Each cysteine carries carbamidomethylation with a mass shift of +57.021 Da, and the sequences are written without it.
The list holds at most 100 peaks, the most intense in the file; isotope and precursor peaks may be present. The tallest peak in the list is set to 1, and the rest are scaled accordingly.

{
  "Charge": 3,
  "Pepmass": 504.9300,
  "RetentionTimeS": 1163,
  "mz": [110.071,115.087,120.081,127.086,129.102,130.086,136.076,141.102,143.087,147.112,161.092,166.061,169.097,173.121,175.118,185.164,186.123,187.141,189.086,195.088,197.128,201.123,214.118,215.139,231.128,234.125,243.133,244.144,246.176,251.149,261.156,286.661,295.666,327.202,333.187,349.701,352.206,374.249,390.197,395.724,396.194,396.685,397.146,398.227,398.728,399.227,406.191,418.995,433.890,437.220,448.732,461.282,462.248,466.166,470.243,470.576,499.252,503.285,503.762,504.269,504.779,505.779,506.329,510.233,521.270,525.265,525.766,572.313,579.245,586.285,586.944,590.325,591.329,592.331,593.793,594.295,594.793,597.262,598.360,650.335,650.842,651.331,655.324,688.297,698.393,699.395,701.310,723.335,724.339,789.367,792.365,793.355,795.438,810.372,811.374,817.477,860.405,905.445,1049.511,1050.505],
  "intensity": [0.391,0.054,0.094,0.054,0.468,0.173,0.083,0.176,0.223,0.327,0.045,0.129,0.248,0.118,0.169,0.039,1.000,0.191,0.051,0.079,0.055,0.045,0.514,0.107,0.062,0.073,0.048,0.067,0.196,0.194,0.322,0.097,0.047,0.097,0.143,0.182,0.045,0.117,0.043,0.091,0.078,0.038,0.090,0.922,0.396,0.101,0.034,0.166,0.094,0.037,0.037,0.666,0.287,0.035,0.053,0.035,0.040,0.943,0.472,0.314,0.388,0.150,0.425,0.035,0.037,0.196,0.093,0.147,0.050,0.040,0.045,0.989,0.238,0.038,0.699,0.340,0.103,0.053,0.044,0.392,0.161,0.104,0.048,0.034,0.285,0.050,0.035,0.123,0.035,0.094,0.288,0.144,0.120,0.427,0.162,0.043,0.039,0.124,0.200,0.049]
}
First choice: NVIHGSDSIESARK [confident]
Elemental formula: C62H105N21O23 | Calculated monoisotopic mass: 1511.7692 Da | Mass error: -0.7 ppm | Share of listed intensity explained: 52% | Bond coverage: 9 of 13 | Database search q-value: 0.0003 | Measured neutral mass: 1511.768 Da | Stretches of unproven order: N1-V2, G5-D7, A12-R13
Fragment ions:
147.11  y1
374.25  y3
461.28  y4
590.33  y5
295.67  y5++
352.21  y6++
395.72  y7++
1049.51  y10
525.27  y10++
593.79  y11++
396.19  y11+++
650.34  y12++
433.89  y12+++
214.12  b2
327.20  b3
723.34  b7
810.37  b8
129.10  y1-H2O
130.09  y1-NH3
572.31  y5-H2O
286.66  y5-H2O++
792.37  b8-H2O
396.69  b8-H2O++
905.45  b9-H2O
186.12  a2
499.25  parent-NH3+++
195.09  internal-HG
201.12  internal-SI
215.14  internal-IE-CO
243.13  internal-IE
251.15  internal-IH
397.15  internal-HGSD
110.07  imm. H
525.77  y10++ M+1
591.33  y5 M+1
592.33  y5 M+2
594.30  y11++ M+1
594.79  y11++ M+2
650.84  y12++ M+1
724.34  b7 M+1
811.37  b8 M+1

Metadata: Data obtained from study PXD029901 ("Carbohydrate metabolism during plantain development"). Sample organism: Musa AAB Group. Recorded for this sample: material: fruit pulp; extract: phenol extraction, ammonium acetate precipitation, tryptic digest. The proteins underwent trypsin digestion. These spectra were measured on Q Exactive.